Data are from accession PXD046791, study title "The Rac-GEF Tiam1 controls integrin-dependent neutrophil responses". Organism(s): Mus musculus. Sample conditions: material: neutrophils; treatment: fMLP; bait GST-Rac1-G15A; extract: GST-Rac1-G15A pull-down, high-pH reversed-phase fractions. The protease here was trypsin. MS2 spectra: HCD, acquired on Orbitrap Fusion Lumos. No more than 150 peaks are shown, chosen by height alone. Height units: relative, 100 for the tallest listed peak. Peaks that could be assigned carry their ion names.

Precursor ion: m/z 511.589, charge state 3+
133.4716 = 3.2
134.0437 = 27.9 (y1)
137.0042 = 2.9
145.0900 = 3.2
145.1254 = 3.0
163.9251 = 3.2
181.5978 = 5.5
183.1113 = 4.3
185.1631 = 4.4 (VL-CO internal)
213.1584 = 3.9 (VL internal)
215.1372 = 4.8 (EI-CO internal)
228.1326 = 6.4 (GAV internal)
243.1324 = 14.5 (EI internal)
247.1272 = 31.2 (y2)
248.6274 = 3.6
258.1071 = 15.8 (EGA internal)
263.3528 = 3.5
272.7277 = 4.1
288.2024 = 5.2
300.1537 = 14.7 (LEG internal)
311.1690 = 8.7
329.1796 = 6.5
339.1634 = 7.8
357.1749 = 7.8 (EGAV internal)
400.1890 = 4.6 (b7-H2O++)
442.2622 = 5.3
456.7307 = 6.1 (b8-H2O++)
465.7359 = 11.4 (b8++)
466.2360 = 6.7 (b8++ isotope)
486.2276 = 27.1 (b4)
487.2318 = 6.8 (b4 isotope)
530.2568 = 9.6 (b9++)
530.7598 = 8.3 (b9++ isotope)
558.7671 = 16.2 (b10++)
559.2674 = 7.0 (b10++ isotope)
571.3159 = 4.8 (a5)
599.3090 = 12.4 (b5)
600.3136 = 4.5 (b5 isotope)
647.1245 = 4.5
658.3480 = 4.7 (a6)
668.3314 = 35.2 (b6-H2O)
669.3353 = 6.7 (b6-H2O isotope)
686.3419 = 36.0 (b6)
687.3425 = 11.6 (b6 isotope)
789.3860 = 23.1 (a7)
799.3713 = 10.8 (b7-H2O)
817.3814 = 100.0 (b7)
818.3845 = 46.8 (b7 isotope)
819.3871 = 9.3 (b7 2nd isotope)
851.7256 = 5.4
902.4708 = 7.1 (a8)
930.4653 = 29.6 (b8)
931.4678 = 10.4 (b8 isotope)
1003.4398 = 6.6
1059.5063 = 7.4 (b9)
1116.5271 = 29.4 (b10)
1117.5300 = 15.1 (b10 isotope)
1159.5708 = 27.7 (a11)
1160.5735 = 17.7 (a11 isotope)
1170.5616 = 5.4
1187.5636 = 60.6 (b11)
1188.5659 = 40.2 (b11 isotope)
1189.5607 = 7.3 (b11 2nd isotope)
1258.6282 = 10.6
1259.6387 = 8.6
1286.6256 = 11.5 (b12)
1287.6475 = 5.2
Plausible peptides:
1. ERAEISMLEGAVLD: 99%
Modified residues: none | Chemical formula: C64H109N17O24S | Explained intensity: 87% | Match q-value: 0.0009 | Species: Schistosoma japonicum | Precursor neutral mass: 1531.745 Da